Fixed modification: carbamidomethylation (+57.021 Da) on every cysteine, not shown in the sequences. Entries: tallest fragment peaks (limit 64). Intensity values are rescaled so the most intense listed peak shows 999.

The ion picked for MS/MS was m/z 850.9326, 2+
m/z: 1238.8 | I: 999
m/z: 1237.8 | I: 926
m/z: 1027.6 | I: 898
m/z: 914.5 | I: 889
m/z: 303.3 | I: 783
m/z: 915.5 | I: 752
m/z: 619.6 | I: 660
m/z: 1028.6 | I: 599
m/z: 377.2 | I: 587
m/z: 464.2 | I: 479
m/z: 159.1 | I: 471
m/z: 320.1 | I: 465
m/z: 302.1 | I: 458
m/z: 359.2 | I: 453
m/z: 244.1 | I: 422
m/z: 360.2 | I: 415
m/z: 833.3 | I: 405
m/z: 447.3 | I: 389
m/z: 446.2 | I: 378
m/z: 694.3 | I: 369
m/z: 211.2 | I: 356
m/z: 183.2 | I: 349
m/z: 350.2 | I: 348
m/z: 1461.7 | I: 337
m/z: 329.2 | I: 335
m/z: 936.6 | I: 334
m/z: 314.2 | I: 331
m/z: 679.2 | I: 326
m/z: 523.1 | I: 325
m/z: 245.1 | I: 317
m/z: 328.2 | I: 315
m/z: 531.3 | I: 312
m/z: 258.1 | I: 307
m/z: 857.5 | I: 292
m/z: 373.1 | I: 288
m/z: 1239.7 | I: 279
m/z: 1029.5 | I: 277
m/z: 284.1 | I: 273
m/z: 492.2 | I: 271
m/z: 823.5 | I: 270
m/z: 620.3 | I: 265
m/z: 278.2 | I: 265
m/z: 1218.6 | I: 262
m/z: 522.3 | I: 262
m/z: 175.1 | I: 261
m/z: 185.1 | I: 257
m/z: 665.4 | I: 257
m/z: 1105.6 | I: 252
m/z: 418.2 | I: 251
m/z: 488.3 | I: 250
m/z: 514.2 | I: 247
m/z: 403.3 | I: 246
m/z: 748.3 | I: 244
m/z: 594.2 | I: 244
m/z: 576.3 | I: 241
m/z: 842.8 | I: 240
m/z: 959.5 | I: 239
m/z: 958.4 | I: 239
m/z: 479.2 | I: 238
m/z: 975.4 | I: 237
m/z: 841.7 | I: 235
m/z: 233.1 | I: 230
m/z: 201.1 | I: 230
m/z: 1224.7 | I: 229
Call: [+27.9949]-FSGGSPILGYYLDKR (confidence 0.85); alternatively something else (confidence 0.15)
Modifications: formylation on the N-terminus
Elemental formula: C79H117N19O23
Theoretical neutral mass: 1699.8570 Da
Error: -3.7 ppm
Share of listed intensity explained: 39%
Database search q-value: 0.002
Protein's organism: Homo sapiens
Observed mass: 1699.851 Da
Order not fixed by the main ion series: F1-G3, P6-I7
Fragment matches:
m/z: 1238.8 | I: 999 [unknown]
m/z: 1237.8 | I: 926 [y10]
m/z: 1027.6 | I: 898 [y8]
m/z: 914.5 | I: 889 [y7]
m/z: 303.3 | I: 783 [y2]
m/z: 915.5 | I: 752 [unknown]
m/z: 619.6 | I: 660 [y10(2+)]
m/z: 1028.6 | I: 599 [y8+i]
m/z: 377.2 | I: 587 [b4]
m/z: 464.2 | I: 479 [b5]
m/z: 159.1 | I: 471 [unknown]
m/z: 320.1 | I: 465 [b3]
m/z: 302.1 | I: 458 [b3-H2O]
m/z: 359.2 | I: 453 [b4-H2O]
m/z: 244.1 | I: 422 [unknown]
m/z: 360.2 | I: 415 [unknown]
m/z: 833.3 | I: 405 [unknown]
m/z: 447.3 | I: 389 [unknown]
m/z: 446.2 | I: 378 [b5-H2O]
m/z: 694.3 | I: 369 [y5]
m/z: 211.2 | I: 356 [unknown]
m/z: 183.2 | I: 349 [unknown]
m/z: 350.2 | I: 348 [unknown]
m/z: 1461.7 | I: 337 [unknown]
m/z: 329.2 | I: 335 [unknown]
m/z: 936.6 | I: 334 [unknown]
m/z: 314.2 | I: 331 [unknown]
m/z: 679.2 | I: 326 [unknown]
m/z: 523.1 | I: 325 [unknown]
m/z: 245.1 | I: 317 [unknown]
m/z: 328.2 | I: 315 [unknown]
m/z: 531.3 | I: 312 [y4]
m/z: 258.1 | I: 307 [unknown]
m/z: 857.5 | I: 292 [y6]
m/z: 373.1 | I: 288 [unknown]
m/z: 1239.7 | I: 279 [unknown]
m/z: 1029.5 | I: 277 [unknown]
m/z: 284.1 | I: 273 [unknown]
m/z: 492.2 | I: 271 [unknown]
m/z: 823.5 | I: 270 [unknown]
m/z: 620.3 | I: 265 [unknown]
m/z: 278.2 | I: 265 [unknown]
m/z: 1218.6 | I: 262 [unknown]
m/z: 522.3 | I: 262 [unknown]
m/z: 175.1 | I: 261 [y1]
m/z: 185.1 | I: 257 [unknown]
m/z: 665.4 | I: 257 [unknown]
m/z: 1105.6 | I: 252 [unknown]
m/z: 418.2 | I: 251 [y3]
m/z: 488.3 | I: 250 [unknown]
m/z: 514.2 | I: 247 [y8(2+) or y4-NH3]
m/z: 403.3 | I: 246 [unknown]
m/z: 748.3 | I: 244 [unknown]
m/z: 594.2 | I: 244 [unknown]
m/z: 576.3 | I: 241 [unknown]
m/z: 842.8 | I: 240 [unknown]
m/z: 959.5 | I: 239 [unknown]
m/z: 958.4 | I: 239 [unknown]
m/z: 479.2 | I: 238 [unknown]
m/z: 975.4 | I: 237 [unknown]
m/z: 841.7 | I: 235 [unknown]
m/z: 233.1 | I: 230 [unknown]
m/z: 201.1 | I: 230 [unknown]
m/z: 1224.7 | I: 229 [unknown]

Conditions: Sample organism: Homo sapiens. Proteins were proteolysed with trypsin. Mass spectrometer: Orbitrap Fusion Lumos. Fragmentation method: HCD. Fragment m/z values are accurate only to about 0.5.